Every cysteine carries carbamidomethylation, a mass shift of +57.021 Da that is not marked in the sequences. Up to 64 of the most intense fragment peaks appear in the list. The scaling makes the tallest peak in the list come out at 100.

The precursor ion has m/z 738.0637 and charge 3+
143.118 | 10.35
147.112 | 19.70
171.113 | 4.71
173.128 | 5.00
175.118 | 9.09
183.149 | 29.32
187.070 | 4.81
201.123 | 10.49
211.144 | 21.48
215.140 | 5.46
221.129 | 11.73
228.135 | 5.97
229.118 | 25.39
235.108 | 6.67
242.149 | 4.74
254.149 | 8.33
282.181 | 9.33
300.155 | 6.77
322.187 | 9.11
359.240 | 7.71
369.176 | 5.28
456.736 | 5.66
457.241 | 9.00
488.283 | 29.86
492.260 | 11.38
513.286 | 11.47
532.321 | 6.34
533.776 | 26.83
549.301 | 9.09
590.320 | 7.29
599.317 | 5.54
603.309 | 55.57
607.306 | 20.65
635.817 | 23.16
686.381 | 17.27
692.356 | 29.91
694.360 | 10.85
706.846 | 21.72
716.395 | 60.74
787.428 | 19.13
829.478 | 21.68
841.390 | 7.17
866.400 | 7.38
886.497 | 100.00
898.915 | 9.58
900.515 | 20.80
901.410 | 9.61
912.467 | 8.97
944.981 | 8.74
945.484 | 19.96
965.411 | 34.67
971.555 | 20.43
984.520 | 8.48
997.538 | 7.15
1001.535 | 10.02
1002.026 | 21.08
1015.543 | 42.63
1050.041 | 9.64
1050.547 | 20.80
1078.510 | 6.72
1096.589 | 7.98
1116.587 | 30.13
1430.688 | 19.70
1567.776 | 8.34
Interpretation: IPIAHLHGGEATEGLIDEAIR, probability 99%
Explained intensity: 61%; Cleavages seen: 15 of 20; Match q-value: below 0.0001; Protein match: Putative UDP-N-acetylglucosamine-2-epimerase NeuC (neuC, Q6MMF3); Observed mass: 2211.169 Da
Matched peaks: 175.118 (y_1), 359.240 (y_3), 488.283 (y_4), 603.309 (y_5), 716.395 (y_6), 829.478 (y_7), 886.497 (y_8), 1015.543 (y_9), 1116.587 (y_10), 1567.776 (y_15), 944.981 (y_18²⁺), 1001.535 (y_19²⁺), 1050.041 (y_20²⁺), 211.144 (b_2), 532.321 (b_5), 513.286 (b_10²⁺), 1096.589 (b_11), 599.317 (b_12²⁺), 692.356 (b_14²⁺), 997.538 (y_9-H2O), 706.846 (y_14-H2O²⁺), 590.320 (b_12-H2O²⁺), 183.149 (a_2), 143.118 (internal GL-CO), 171.113 (internal GL), 187.070 (internal GE), 201.123 (internal ID-CO), 229.118 (internal ID), 282.181 (internal PIA), 300.155 (internal EGL), 322.187 (internal IAH), 1050.547 (y_20²⁺ M+1)

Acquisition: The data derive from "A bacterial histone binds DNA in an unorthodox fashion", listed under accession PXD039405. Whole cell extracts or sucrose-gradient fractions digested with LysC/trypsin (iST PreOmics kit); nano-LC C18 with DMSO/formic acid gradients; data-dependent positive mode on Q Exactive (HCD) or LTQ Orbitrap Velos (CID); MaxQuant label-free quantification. Sample details: organism: Bdellovibrio bacteriovorus; material: cells; extract: whole cell extract; method: Q Exactive, HCD, 120 min gradient. The sample was digested using trypsin. How were the ions fragmented? By HCD.